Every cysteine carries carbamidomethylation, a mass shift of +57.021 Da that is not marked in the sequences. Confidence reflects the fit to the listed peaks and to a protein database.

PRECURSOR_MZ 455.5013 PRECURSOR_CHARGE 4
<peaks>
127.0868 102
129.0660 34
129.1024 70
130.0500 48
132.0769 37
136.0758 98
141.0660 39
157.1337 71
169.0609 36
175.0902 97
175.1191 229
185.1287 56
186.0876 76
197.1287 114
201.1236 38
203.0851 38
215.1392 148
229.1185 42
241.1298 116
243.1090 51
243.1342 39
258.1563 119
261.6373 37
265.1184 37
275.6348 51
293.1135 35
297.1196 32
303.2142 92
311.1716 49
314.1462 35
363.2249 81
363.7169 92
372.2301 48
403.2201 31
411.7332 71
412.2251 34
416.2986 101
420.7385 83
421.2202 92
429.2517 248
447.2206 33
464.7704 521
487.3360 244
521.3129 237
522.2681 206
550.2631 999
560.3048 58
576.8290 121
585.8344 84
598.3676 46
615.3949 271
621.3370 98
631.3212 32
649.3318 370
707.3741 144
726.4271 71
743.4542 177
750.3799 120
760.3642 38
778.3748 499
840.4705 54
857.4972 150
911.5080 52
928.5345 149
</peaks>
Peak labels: 550.26 b4, 464.77 y8²⁺, 778.37 b6, 649.33 b5, 615.39 y5, 429.25 y7²⁺, 487.34 y4, 521.31 y9²⁺, 175.12 y1, 522.27 a4, 743.45 y6, 857.50 y7, 928.53 y8, 215.14 internal EI-CO, 576.83 y10-H2O²⁺, 750.38 b13-NH3²⁺, 258.16 b2, 241.13 b2-NH3, 416.30 y3, 621.34 a5, 136.08 Imm-Y, 363.72 y6-NH3²⁺, 303.21 y2, 421.22 b3, 585.83 y10²⁺, 420.74 y7-NH3²⁺, 186.09 internal AN, 157.13 internal IA-CO, 726.43 y6-NH3, 185.13 internal IA, 840.47 y7-NH3, 911.51 y8-NH3, 243.11 internal NQ, 275.63 b4²⁺, 372.23 y6²⁺, 598.37 y5-NH3, 229.12 internal EV, 243.13 internal EI, 201.12 internal EV-CO, 760.36 b6-H2O, 265.12 internal YE-CO, 314.15 internal ANQ, 293.11 internal YE, 631.32 b5-H2O
Top candidate: TRYEVEIANQQALKR, almost certain, 99%
Modified residues: none | Elemental formula: C78H131N25O25 | Mass error: +0.7 ppm | Bonds covered: 13 of 14 | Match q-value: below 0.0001

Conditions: Organisms in this study: Sulfurospirillum multivorans and Sulfurospirillum cavolei NBRC 109482. The sample: material: cells; extract: crude extract, short SDS gel cleanup. Proteolytic enzyme: trypsin. The instrument in this experiment was Orbitrap Fusion; ions were fragmented by HCD.